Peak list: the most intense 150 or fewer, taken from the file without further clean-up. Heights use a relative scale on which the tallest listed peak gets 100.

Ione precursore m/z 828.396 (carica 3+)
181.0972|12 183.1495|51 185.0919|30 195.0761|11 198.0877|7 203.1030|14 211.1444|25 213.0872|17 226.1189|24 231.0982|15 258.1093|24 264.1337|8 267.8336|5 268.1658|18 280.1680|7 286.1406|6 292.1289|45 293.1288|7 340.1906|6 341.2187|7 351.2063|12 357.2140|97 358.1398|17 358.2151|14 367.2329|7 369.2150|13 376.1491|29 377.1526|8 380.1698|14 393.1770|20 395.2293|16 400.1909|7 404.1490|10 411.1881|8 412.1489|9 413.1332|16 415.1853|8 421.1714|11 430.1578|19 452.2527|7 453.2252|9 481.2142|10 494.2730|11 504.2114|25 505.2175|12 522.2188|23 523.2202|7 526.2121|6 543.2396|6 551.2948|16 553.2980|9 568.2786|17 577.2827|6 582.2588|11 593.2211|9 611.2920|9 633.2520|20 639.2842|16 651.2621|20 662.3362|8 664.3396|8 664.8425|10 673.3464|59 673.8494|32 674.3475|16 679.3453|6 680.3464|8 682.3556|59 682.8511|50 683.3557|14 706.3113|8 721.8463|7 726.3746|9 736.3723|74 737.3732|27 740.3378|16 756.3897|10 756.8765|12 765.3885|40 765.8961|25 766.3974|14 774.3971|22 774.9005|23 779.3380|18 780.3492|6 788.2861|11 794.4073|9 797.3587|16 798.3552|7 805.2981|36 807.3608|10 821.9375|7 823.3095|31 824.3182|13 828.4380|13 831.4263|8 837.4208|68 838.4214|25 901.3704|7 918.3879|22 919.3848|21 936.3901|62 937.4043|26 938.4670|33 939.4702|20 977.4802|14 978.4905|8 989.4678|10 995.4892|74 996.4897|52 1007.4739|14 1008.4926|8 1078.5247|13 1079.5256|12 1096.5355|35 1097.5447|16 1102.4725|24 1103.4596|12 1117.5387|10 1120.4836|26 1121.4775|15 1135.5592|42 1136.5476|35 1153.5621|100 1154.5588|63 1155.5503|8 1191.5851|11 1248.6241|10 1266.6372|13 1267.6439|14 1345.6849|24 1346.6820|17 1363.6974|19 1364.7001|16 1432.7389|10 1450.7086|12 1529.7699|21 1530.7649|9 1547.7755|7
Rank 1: ETYQEGDLPSPLGTGTTGQGHPQL
Confidence: 99%
PTMs: none
Molecular formula: C106H163N29O40
Calculated monoisotopic mass: 2482.1612 Da
Matched intensity: 82%
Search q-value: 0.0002
From protein: Uncharacterized protein (RvY_09297-1, A0A1D1VDG0)
Observed mass: 2482.166 Da
Order taken from the database: E1-T2, Y3-Q4, G6-D7, P22-L24
Fragment ions: 183.1495 int(LP-CO), 185.0919 int(PS), 203.1030 a2, 211.1444 int(LP), 213.0872 b2-H2O, 226.1189 int(PQ), 231.0982 b2, 258.1093 int(QE), 264.1337 int(YQ-CO), 268.1658 int(PLG), 286.1406 int(GDL), 292.1289 int(YQ), 340.1906 y3-NH3, 357.2140 y3, 358.2151 y3 M+1, 369.2150 int(PLGT), 376.1491 b3-H2O, 377.1526 b3-H2O M+1, 380.1698 int(GQGH), 393.1770 int(TYQ), 395.2293 int(LPSP), 415.1853 int(EGDL), 421.1714 int(YQE), 430.1578 int(QEGD), 452.2527 int(PSPLG), 494.2730 y4, 504.2114 b4-H2O, 505.2175 b4-H2O M+1, 522.2188 b4, 523.2202 b4 M+1, 551.2948 y5, 553.2980 int(PSPLGT), 568.2786 y12-H2O 2+, 577.2827 y12 2+, 633.2520 b5-H2O, 651.2621 b5, 662.3362 y6-NH3, 673.3464 y14-H2O 2+, 673.8494 y14-H2O 2+ M+1, 674.3475 y14-H2O 2+ M+2, 679.3453 y6, 682.3556 y14 2+, 682.8511 y14 2+ M+1, 683.3557 y14 2+ M+2, 736.3723 y7, 737.3732 y7 M+1, 765.3885 y16-H2O 2+, 765.8961 y16-H2O 2+ M+1, 766.3974 y16-H2O 2+ M+2, 774.3971 y16 2+, 774.9005 y16 2+ M+1, 805.2981 b7-H2O, 821.9375 y17-H2O 2+, 823.3095 b7, 824.3182 b7 M+1, 837.4208 y8, 838.4214 y8 M+1, 918.3879 b8-H2O, 919.3848 b8-H2O M+1, 936.3901 b8, 938.4670 y9, 939.4702 y9 M+1, 977.4802 y10-H2O, 978.4905 y10-H2O M+1, 995.4892 y10, 996.4897 y10 M+1, 1078.5247 y11-H2O, 1079.5256 y11-H2O M+1, 1096.5355 y11, 1097.5447 y11 M+1, 1102.4725 b10-H2O, 1103.4596 b10-NH3, 1120.4836 b10, 1121.4775 b10 M+1, 1135.5592 y12-H2O, 1136.5476 y12-NH3, 1153.5621 y12, 1154.5588 y12 M+1, 1248.6241 y13-H2O, 1266.6372 y13, 1267.6439 y13 M+1, 1345.6849 y14-H2O, 1346.6820 y14-H2O M+1, 1363.6974 y14, 1364.7001 y14 M+1, 1432.7389 y15-H2O, 1450.7086 y15, 1529.7699 y16-H2O, 1530.7649 y16-H2O M+1, 1547.7755 y16

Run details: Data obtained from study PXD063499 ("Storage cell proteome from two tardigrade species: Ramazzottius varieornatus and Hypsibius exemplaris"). Species listed for the study: Ramazzottius varieornatus and Hypsibius exemplaris. Proteolysis was carried out with trypsin. The instrument in this experiment was Orbitrap Exploris 480; ions were fragmented by HCD.